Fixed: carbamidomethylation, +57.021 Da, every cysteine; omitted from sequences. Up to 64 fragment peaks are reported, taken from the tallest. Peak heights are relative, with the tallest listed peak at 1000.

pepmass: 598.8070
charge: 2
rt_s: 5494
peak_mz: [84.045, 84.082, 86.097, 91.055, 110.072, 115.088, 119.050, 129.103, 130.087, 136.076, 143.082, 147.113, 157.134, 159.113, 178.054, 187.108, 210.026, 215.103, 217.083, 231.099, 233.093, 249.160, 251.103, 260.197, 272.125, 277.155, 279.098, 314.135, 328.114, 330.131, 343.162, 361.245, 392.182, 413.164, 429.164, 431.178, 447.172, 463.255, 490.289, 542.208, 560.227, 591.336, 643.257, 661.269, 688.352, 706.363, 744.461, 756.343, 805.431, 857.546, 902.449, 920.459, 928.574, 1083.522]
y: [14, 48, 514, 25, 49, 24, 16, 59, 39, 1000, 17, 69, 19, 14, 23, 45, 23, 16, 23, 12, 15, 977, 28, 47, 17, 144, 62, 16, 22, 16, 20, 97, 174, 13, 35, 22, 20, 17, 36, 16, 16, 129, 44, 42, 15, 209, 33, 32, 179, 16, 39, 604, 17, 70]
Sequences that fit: {"LYDVDTETLK": "99%"}
Modified residues: none
Calculated mass: 1195.5972 Da
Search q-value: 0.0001
Residues whose order the peaks leave open: none
Assigned peaks:
y1	147.113
y2	260.197
y3	361.245
y4	490.289
y5	591.336
y6	706.363
y7	805.431
y8	920.459
y9	1083.522
b2	277.155
b3	392.182
y1-18	129.103
y1-17	130.087
y6-18	688.352
y8-18	902.449
a2	249.160
int DV-28	187.108
int DV	215.103
int DT	217.083
int TE	231.099
int YD-28	251.103
int YD	279.098
int DVD	330.131
int DVDT	431.178
int DTET	447.172
imm(E-18)	84.045
imm(K-17)	84.082
imm(L/I)	86.097
imm(Y)	136.076

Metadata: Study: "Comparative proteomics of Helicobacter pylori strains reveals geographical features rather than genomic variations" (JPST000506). Conditions of this sample: organism: Helicobacter pylori. Enzyme used for proteolysis: trypsin.